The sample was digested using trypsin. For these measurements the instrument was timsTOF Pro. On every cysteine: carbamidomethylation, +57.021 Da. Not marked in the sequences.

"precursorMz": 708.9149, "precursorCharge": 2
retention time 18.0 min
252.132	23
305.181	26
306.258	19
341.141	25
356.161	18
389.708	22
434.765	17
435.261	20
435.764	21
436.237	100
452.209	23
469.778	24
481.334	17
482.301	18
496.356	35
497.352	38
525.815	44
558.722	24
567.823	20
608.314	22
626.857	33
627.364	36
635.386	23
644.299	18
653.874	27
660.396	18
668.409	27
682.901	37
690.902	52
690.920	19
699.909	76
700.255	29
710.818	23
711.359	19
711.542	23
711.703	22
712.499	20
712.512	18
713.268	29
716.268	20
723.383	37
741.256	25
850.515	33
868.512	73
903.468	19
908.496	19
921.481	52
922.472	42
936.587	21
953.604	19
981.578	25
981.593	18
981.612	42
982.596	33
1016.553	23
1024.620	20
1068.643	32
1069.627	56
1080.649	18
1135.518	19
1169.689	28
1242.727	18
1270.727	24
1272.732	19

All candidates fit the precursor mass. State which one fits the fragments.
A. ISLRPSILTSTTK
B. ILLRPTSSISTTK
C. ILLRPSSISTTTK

B - ILLRPTSSISTTK. Matching the b and y ions to the spectrum gives 5 for A, 10 for B and 5 for C.

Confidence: 0.99
Fragment annotation:
434.77  b(8)^2
436.24  y(4)
482.30  b(9)-H2O^2
496.36  b(4)
525.82  b(10)-H2O^2
626.86  b(12)-H2O^2
627.36  b(12)-NH3^2
699.91  parent-H2O^2
723.38  y(7)
850.52  b(8)-H2O
868.51  b(8)
903.47  y(9)-H2O
921.48  y(9)
953.60  a(9)
981.61  b(9)
1068.64  b(10)
1169.69  b(11)
1242.73  a(12)
1270.73  b(12)